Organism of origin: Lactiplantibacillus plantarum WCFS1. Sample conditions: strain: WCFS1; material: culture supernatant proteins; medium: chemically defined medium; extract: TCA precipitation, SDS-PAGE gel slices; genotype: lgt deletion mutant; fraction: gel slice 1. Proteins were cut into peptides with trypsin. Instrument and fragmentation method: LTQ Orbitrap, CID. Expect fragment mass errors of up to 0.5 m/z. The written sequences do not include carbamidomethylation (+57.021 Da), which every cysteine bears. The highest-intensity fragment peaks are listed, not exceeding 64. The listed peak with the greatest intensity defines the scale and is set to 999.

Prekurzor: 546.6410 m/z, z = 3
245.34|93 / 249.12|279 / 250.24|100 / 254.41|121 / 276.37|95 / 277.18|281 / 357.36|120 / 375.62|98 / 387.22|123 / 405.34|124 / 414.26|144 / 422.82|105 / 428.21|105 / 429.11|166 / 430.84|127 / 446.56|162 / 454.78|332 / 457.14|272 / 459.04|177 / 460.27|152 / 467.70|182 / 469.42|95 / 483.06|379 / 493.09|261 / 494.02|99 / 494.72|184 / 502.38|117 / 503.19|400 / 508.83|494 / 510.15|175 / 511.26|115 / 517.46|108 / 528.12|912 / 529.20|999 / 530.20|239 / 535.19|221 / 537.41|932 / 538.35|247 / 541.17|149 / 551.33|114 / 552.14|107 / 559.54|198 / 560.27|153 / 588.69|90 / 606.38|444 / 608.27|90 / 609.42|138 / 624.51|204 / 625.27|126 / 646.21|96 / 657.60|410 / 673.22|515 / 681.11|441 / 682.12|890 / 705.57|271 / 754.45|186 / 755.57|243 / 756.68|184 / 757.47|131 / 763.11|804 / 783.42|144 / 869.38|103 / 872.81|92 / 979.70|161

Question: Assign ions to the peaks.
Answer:
606.38 → y6
705.57 → y7 +V
560.27 → y11^2
624.51 → y12^2 +K
681.11 → y13^2 +N
454.78 → y13^3
763.11 → y14^2 +Y
277.18 → b2 +IY
673.22 → b13^2
249.12 → a2
467.70 → y9^2 or b8^2

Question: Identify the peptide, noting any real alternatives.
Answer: IYNKGKDNVLAGAFK
Probability correct: 99%

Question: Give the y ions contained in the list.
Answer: y6, y7, y11, y12, y13 and y14.

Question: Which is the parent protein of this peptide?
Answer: FAD:protein FMN transferase (apbE1, F9UMN9), residues 88 to 102.

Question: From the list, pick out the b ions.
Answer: b2 and b13.

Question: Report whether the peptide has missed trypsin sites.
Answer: The missed-cleavage count is 2, with no cut after K4 and K6.